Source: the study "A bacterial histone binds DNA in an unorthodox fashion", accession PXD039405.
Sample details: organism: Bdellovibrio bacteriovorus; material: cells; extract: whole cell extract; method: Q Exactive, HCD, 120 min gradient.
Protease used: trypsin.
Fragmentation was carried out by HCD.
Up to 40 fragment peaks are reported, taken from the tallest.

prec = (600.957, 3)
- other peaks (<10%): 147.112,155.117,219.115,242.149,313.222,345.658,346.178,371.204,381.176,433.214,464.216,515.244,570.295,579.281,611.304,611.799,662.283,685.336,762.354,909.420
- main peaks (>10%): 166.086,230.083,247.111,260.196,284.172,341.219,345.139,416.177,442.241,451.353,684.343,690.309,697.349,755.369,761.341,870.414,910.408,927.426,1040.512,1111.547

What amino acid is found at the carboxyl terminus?
K (lysine).

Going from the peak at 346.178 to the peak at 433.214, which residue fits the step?
Difference 87.036, in line with serine (S) (residue mass 87.032).

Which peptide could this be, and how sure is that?
VM(ox)VSEQALGDANQASHK - near certain, 99%

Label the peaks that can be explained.
147.11 → y1
219.12 → a2
242.15 → internal-ALG
247.11 → b2
284.17 → y2
345.14 → internal-SEQ
346.18 → b3
371.20 → y3
416.18 → internal-SEQA
433.21 → b4
442.24 → y4
464.22 → y9++
570.30 → y5
611.30 → y12-H2O++
611.80 → y12-NH3++
684.34 → y6
690.31 → b6
697.35 → b7-CH4SO
755.37 → y7
761.34 → b7
870.41 → y8
909.42 → y9-H2O
910.41 → y9-NH3
927.43 → y9
1040.51 → y10
1111.55 → y11

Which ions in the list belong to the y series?
y1, y2, y3, y4, y5, y6, y7, y8, y9, y10 and y11.

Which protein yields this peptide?
Pyruvate dehydrogenase E1 component (ace, Q6MQR6, Bdellovibrio bacteriovorus), residues 905 to 921.